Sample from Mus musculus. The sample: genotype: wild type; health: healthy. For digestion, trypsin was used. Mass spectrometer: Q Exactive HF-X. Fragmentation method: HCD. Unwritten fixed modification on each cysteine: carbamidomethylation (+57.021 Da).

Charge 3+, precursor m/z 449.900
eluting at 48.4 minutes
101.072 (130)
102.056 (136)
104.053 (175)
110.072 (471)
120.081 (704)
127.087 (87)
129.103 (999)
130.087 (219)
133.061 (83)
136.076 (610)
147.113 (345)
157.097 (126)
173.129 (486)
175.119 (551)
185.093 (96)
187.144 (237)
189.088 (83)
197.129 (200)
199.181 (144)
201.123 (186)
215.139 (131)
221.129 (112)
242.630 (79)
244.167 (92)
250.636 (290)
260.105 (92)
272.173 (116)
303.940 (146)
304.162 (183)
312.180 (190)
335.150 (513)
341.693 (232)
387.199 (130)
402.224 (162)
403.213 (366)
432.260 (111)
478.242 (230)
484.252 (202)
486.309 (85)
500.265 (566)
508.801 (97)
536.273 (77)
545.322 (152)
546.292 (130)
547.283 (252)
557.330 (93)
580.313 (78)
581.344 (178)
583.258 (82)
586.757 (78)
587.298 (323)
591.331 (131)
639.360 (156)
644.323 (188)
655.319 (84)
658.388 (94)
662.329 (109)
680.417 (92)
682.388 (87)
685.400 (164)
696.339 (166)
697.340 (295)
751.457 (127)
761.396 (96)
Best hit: GPSHVPSVSPPMR [99%]
Modifications: none
Calculated mass: 1346.6765 Da
Cleavages seen: 7 of 12
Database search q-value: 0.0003
From protein: Basement membrane-specific heparan sulfate proteoglycan core protein (Hspg2, E9PZ16)
Location: 2619-2631
Species: Mus musculus
Observed mass: 1346.678 Da
Fragment annotation:
y4	500.265
y1	175.119
imm(H)	110.072
y3	403.213
y5	587.298
y4++	250.636
b5	478.242
imm(M)	104.053
y7++	387.199
b7	662.329
b8	761.396
a2	127.087